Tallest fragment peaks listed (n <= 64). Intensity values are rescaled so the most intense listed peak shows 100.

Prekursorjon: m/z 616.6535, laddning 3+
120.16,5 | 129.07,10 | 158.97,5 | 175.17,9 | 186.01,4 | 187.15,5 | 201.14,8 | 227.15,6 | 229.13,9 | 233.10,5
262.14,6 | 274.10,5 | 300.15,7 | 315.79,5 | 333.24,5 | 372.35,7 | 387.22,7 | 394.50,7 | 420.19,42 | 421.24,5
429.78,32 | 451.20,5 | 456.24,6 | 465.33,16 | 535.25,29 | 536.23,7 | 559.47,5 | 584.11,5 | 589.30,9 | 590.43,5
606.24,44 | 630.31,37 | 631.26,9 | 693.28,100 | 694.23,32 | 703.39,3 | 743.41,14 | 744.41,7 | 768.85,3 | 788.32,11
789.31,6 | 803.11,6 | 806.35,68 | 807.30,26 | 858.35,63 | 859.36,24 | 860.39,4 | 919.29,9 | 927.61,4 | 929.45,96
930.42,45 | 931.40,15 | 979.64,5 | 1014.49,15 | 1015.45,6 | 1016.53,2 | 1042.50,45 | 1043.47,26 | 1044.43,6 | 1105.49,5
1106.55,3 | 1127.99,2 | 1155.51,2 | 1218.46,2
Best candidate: REVSSAIDAILSADSASR (confidence 0.65); or DRVTSAIDAILSADSASR (confidence 0.25)
Fragment ions (first sequence): a1 at 129.07, y1 at 175.17, y2 at 262.14, b6++ at 315.79, y3 at 333.24, b7++ at 372.35, y4 at 420.19, y4 13C at 421.24, b8++ at 429.78, y9-H2O++ at 451.20, b9-H2O++ at 456.24, b9++ at 465.33, y5 at 535.25, y5 13C at 536.23, y6-NH3 at 589.30, y6 at 606.24, b6 at 630.31, b6 13C at 631.26, y7 at 693.28, y7 13C at 694.23, b7 at 743.41, b7 13C at 744.41, y8-H2O at 788.32, y8 at 806.35, y8 13C at 807.30, b8 at 858.35, b8 13C at 859.36, b9 at 929.45, b9 13C at 930.42, a10 at 1014.49, b10 at 1042.50, b10 13C at 1043.47, y11 at 1105.49, y11 13C at 1106.55, b11 at 1155.51, y12 at 1218.46

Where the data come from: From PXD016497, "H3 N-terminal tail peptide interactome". This one is from Xenopus laevis. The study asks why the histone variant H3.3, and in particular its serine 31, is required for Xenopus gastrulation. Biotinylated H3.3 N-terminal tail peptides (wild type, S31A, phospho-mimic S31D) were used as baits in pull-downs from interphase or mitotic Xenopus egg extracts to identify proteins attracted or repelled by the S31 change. Streptavidin beads carrying biotinylated H3.3 tail peptides incubated with interphase or mitotic egg extracts, washed, on-bead trypsin/LysC digestion, C18 StageTip desalting; RSLCnano nanoLC coupled to an Orbitrap Fusion Tribrid; Sequest HF search (Proteome Discoverer). Sample details: material: egg extract; extract: biotinylated H3.3 N-terminal tail peptide pull-down, streptavidin beads. Proteins were proteolysed with trypsin. Frag. method: HCD. Fragment tolerance: 0.5 m/z.